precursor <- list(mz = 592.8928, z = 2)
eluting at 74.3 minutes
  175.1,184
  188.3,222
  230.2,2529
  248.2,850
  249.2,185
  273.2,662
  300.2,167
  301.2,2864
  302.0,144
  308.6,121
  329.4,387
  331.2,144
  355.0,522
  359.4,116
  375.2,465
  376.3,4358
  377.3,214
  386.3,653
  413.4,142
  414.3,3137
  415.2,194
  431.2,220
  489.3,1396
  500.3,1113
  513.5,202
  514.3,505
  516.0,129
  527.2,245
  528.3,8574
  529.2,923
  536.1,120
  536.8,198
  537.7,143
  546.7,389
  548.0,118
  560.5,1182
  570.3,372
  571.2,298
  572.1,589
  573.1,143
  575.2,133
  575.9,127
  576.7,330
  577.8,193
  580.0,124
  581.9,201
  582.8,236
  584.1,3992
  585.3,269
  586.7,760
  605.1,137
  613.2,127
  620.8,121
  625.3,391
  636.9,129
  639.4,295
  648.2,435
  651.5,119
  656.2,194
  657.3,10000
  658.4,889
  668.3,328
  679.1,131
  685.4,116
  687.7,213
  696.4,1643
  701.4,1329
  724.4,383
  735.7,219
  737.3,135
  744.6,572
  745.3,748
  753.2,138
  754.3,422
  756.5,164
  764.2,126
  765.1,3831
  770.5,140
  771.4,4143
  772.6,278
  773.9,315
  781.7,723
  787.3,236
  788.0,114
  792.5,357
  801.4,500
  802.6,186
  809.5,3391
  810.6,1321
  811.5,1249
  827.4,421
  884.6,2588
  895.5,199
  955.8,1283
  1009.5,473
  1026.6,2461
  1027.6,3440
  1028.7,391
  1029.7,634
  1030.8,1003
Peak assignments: {"273.2": "a1", "301.2": "b1", "376.3": "y1", "377.3": "y1 isotope", "414.3": "b2", "415.2": "b2 isotope", "489.3": "y2", "500.3": "a3", "528.3": "b3", "529.2": "b3 isotope", "560.5": "y3", "584.1": "p-H2O++", "625.3": "b4", "639.4": "y4-H2O", "657.3": "y4", "658.4": "y4 isotope", "696.4": "b5", "754.3": "y5-NH3", "771.4": "y5", "792.5": "b6-NH3", "809.5": "b6", "810.6": "b6 isotope", "884.6": "y6"}
Peptide: (+229.16)-ALNPAIK(+229.16) 0.99
Mods: a TMT 6/10/11-plex tag on the N-terminus and a TMT 6/10/11-plex tag on K7
Chemical formula: C49[13C]8H99N11[15N]2O13
Error: +1.4 ppm
From protein: C2 domain-containing protein (PAPYR_10211, A0ABQ8UBG2)
Protein's organism: Paratrimastix pyriformis
Measured neutral mass: 1183.771 Da
Residues whose order the peaks leave open: none

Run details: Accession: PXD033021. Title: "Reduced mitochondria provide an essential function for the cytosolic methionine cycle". Sample source (organism): Paratrimastix pyriformis. Experimental condition: material: cells; tmt channels: differential centrifugation subcellular fractions (LOPIT). Enzymatic digestion was performed using trypsin. Fragmentation: CID; instrument: Orbitrap Fusion. Fragment m/z values are accurate only to about 0.5.